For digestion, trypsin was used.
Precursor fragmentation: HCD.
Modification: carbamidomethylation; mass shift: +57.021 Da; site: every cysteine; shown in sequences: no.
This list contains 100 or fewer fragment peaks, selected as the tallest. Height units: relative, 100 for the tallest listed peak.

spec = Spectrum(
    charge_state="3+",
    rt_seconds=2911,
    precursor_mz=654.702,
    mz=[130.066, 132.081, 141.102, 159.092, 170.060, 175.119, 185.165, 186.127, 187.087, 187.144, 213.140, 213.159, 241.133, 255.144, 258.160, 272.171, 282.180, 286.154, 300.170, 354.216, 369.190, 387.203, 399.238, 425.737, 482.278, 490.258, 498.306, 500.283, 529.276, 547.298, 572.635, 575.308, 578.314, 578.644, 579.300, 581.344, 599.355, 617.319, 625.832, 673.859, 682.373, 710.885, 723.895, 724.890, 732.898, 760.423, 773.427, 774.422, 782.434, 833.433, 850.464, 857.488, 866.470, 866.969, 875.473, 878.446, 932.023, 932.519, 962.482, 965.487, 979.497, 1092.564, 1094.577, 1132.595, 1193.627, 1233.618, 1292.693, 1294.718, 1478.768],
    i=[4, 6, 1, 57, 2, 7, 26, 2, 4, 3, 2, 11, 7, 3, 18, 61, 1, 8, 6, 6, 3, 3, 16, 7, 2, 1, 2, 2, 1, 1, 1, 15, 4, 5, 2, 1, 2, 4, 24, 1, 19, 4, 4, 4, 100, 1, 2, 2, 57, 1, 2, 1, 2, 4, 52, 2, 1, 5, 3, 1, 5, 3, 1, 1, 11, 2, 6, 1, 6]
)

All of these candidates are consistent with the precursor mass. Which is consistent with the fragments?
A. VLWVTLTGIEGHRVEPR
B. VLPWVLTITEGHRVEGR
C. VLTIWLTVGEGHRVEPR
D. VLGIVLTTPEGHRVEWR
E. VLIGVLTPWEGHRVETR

A, VLWVTLTGIEGHRVEPR.

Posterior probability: 0.99
Annotated peaks:
y1 175.119
y2 272.171
y4 500.283
y7 850.464
y7++ 425.737
y8 979.497
y8++ 490.258
y10++ 575.308
y11++ 625.832
y12++ 682.373
y13++ 732.898
y14++ 782.434
y15++ 875.473
b2 213.159
b3 399.238
b4 498.306
b5 599.355
y2-NH3 255.144
y7-NH3 833.433
y8-NH3 962.482
y11-NH3++ 617.319
y12-NH3++ 673.859
y13-H2O++ 723.895
y14-H2O++ 773.427
y15-H2O++ 866.470
b5-H2O 581.344
a2 185.165
int WV-CO 258.160
int WV 286.154
int LW 300.170
int WVT-H2O 369.190
int WVT 387.203
imm. W 159.092